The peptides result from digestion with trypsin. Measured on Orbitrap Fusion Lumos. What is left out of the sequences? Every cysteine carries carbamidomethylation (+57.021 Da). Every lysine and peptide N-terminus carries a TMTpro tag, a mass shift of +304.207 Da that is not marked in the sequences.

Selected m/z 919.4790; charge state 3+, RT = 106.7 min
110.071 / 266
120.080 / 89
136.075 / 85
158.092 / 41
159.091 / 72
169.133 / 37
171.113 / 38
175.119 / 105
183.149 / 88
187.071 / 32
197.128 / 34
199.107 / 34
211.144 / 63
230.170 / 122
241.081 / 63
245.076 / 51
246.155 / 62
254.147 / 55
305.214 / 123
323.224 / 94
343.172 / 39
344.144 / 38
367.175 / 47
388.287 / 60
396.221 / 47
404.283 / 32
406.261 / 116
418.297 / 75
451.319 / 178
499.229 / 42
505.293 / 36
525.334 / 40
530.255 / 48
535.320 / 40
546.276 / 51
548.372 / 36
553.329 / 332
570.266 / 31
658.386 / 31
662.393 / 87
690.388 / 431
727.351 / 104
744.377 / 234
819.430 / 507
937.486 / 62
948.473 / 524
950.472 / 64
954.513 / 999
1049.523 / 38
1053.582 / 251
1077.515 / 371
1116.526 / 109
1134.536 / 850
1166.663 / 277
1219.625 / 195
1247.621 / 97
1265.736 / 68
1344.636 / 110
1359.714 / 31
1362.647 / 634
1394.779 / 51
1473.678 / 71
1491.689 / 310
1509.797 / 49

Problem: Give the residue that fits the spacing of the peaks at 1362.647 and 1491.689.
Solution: A difference of 129.042 is observed; it matches glutamate (E), residue mass 129.043.

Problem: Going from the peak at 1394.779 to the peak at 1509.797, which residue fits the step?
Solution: For a gap of 115.018, the match is aspartate (D), with residue mass 115.027.

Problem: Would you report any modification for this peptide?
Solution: None.

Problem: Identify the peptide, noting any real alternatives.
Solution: TFHEEEGIDEVIVPLPTWNAR, 0.99

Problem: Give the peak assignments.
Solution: 954.513 = y8, 1134.536 = b7, 1362.647 = b9, 948.473 = b5, 819.430 = b4, 690.388 = b3, 1077.515 = b6, 553.329 = b2, 1491.689 = b10, 1166.663 = y10, 110.071 = imm(H), 1053.582 = y9, 744.377 = y6, 1219.625 = a8, 305.214 = tag ion, 406.261 = b1, 1344.636 = b9-H2O, 1116.526 = b7-H2O, 175.119 = y1, 727.351 = y6-NH3, 1247.621 = b8, 120.080 = imm(F), 183.149 = PL-CO internal, 662.393 = a3, 159.091 = imm(W), 1473.678 = b10-H2O, 1265.736 = y11, 211.144 = PL internal, 937.486 = y8-NH3, 246.155 = y2, 245.076 = DE internal, 546.276 = y4, 1394.779 = y12, 1509.797 = y13, 530.255 = b6-H2O²⁺, 499.229 = PTWN internal, 158.092 = y1-NH3, 535.320 = b2-H2O, 525.334 = a2, 343.172 = y3-NH3, 1049.523 = a6, 171.113 = GI internal, 344.144 = DEV internal, 169.133 = VP-CO internal, 199.107 = PT internal, 197.128 = VP internal, 187.071 = EG internal, 570.266 = PTWNA internal

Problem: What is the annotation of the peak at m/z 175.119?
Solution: The m/z 175.119 peak is y1, meaning the last residue (R), charge 1+.

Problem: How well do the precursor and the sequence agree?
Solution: The mass error is +0.4 ppm, as the calculated m/z is 919.4787.

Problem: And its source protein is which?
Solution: ATPase MORC2A (Morc2a, Q69ZX6), residues 133 to 153.